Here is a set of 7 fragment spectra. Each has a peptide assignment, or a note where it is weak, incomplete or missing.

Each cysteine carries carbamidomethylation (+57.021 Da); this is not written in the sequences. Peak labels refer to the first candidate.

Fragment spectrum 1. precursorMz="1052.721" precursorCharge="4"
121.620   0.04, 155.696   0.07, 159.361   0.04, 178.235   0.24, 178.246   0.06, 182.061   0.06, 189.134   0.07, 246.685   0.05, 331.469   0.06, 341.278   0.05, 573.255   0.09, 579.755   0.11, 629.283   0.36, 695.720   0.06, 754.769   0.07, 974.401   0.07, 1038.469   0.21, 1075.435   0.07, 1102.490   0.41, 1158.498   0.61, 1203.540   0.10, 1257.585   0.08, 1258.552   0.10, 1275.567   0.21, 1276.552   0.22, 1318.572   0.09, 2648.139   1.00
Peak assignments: 1102.490 = y(9), 1203.540 = y(10), 1318.572 = y(11), 2648.139 = y(24), 1275.567 = b(12), 1158.498 = b(11)-H2O, 1258.552 = b(12)-NH3, 573.255 = internal-PSTSAE
Leading candidate: TPTTDNQTSETVIATPSTSAEPTSDNKDDTPVEQEDEEK (low, 60%)

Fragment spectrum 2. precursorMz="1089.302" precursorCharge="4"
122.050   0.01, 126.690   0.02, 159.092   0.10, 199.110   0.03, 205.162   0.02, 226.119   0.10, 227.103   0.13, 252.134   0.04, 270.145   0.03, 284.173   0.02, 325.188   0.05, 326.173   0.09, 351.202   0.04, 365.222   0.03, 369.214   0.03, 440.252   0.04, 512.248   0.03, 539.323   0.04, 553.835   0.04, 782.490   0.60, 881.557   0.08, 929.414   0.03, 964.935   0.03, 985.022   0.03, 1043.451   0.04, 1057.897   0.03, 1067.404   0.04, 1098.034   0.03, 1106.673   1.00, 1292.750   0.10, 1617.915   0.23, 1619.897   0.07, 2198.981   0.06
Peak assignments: 782.490 = y(7), 881.557 = y(8), 1106.673 = y(10), 553.835 = y(10)++, 1292.750 = y(11), 1617.915 = y(14), 1043.451 = b(19)++, 2198.981 = b(20), 199.110 = internal-PE-CO, 226.119 = internal-PQ, 227.103 = internal-PE, 252.134 = internal-PAT-H2O, 270.145 = internal-PAT, 325.188 = internal-PQV, 326.173 = internal-VPE, 369.214 = internal-PATV, 440.252 = internal-PATVA, 512.248 = internal-PEVW, 539.323 = internal-PATVAV, 159.092 = immonium W
Leading candidate: NDPPEDGPEKDESPLYSSQLPATVAVPEVWPQVPVIAINR (low, 60%)

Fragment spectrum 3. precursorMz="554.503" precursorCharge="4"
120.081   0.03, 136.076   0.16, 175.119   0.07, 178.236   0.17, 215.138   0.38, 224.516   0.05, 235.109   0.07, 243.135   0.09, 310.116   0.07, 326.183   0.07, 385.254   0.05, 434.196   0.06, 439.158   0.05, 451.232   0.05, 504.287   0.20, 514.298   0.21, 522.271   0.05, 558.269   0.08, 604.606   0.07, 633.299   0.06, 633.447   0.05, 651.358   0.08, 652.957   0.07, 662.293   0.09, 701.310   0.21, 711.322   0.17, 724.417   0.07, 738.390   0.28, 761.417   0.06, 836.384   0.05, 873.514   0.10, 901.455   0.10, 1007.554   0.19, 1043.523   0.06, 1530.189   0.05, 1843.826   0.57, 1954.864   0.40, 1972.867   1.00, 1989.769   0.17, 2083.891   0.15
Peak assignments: nothing assigned
Leading candidate: unidentified

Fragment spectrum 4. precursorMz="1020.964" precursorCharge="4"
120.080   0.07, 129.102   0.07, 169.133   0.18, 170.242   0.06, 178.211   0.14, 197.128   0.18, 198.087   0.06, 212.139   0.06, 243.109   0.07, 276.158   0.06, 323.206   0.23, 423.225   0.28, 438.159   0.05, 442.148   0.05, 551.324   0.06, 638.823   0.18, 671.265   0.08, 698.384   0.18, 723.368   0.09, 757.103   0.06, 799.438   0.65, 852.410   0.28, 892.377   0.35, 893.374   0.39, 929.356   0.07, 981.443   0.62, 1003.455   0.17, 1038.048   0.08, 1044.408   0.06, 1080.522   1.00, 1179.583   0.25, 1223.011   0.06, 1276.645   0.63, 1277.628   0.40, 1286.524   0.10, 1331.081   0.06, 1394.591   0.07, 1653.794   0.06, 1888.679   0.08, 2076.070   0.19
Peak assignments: 276.158 = y(2), 423.225 = y(3), 723.368 = y(6), 852.410 = y(7), 981.443 = y(8), 1080.522 = y(9), 1179.583 = y(10), 1276.645 = y(11), 638.823 = y(11)++, 1653.794 = y(14), 1038.048 = y(18)++, 243.109 = b(2), 129.102 = y(1)-H2O, 671.265 = b(6)-NH3, 929.356 = b(8)-NH3, 1286.524 = b(11)-NH3, 1888.679 = b(16)-NH3, 1394.591 = b(24)-NH3++, 169.133 = internal-PV-CO, 197.128 = internal-PV, 323.206 = internal-PPK, 698.384 = internal-PPKVEF, 120.080 = immonium F
Leading candidate: QNTENTEEKNDNEDEDTPPKVEFTPVVEENSVFEK (high, 90%)
Elemental formula: C172H262N44O71; Calculated monoisotopic mass: 4079.8244 Da; Explained intensity: 63%; Bond coverage: 11 of 34; Order not fixed by the main ion series: Q1-N2, T3-T17, P18-V21, E22-T24, N30-V32, E34-K35

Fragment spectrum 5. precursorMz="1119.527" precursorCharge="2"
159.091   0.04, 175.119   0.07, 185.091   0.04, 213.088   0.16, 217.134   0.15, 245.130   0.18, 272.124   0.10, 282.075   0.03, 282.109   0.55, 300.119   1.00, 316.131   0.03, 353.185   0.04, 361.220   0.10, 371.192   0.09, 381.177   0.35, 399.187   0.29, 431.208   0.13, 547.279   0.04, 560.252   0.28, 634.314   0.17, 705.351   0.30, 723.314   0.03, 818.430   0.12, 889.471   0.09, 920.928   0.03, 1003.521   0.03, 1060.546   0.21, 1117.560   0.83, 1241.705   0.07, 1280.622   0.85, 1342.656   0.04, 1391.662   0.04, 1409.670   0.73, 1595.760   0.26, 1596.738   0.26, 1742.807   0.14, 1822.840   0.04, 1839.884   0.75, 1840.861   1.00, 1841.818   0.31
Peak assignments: nothing assigned
Leading candidate: unknown

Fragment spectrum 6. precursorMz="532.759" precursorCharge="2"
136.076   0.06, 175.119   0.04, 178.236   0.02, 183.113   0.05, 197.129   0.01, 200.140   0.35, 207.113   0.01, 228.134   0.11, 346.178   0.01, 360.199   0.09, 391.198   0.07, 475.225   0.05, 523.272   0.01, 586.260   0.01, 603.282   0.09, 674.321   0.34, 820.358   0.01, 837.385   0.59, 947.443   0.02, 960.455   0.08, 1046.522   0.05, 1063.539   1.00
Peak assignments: 175.119 = y(1), 360.199 = y(3), 475.225 = y(4), 603.282 = y(5), 674.321 = y(6), 837.385 = y(7), 228.134 = b(2), 391.198 = b(3), 586.260 = y(5)-NH3, 820.358 = y(7)-NH3, 200.140 = a(2), 136.076 = immonium Y
Leading candidate: NLYAQDGQR (very high, 98%)
Elemental formula: C44H69N15O16; Calculated monoisotopic mass: 1063.5047 Da; Explained intensity: 59%; Bond coverage: 6 of 8; Order not fixed by the main ion series: N1-L2, G7-Q8

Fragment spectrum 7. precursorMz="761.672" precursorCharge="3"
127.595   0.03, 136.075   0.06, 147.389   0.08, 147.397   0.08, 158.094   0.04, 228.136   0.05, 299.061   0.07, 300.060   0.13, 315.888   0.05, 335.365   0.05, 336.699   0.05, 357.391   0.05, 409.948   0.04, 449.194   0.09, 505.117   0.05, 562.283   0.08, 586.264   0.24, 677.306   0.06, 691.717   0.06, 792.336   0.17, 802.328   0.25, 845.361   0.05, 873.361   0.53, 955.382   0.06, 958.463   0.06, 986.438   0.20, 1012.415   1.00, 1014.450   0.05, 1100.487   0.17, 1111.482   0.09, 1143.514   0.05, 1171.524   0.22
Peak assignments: nothing assigned
Leading candidate: not identified

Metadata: Organisms in this study: Spodoptera frugiperda and Trichoplusia ni. Protein cleavage by trypsin. Where isotope peaks gave a fragment's charge, it was converted to its singly charged m/z.